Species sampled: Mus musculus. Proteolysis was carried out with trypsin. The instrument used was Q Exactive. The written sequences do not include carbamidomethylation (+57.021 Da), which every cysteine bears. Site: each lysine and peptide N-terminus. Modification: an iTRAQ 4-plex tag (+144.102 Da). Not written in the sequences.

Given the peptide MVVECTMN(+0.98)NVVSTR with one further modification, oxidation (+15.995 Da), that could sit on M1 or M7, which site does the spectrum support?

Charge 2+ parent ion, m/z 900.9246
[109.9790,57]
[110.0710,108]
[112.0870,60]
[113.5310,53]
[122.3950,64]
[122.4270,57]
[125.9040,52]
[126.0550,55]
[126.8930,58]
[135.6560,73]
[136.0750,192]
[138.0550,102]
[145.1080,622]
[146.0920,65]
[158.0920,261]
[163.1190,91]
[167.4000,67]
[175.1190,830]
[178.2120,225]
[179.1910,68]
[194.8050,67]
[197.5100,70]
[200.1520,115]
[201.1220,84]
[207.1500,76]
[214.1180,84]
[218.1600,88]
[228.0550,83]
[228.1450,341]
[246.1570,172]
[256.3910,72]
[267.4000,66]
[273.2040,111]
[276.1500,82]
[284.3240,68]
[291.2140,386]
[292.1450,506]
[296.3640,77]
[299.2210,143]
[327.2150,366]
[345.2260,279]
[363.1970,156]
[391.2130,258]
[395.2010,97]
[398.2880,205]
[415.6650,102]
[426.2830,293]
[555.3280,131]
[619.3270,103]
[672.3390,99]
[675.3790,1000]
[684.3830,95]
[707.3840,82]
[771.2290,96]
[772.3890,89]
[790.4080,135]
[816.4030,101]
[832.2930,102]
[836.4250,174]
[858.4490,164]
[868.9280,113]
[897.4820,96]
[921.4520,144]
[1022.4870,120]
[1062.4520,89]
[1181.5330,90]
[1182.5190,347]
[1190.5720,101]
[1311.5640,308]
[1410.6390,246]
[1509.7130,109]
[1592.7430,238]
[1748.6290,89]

Agreement with b(1) at 292.1450, y(10) at 1182.5190 and y(11) at 1311.5640 is found for M1 but not for M7. It is on M1, making the peptide M(+15.99)VVECTMN(+0.98)NVVSTR.

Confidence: 0.98
Ion assignments: imm. R-NH3 112.0870; whole tag 145.1080; y(1)-NH3 158.0920; y(1) 175.1190; b(1) 292.1450; b(2)-CH4SO 327.2150; y(3) 363.1970; b(2) 391.2130; b(3)-CH4SO 426.2830; b(4)-CH4SO 555.3280; b(4) 619.3270; y(6) 675.3790; y(7)-H2O 772.3890; y(7) 790.4080; b(6)-CH4SO 816.4030; parent-CH4SO^2 868.9280; y(8) 921.4520; y(9) 1022.4870; y(10) 1182.5190; y(11) 1311.5640; y(12) 1410.6390; y(13) 1509.7130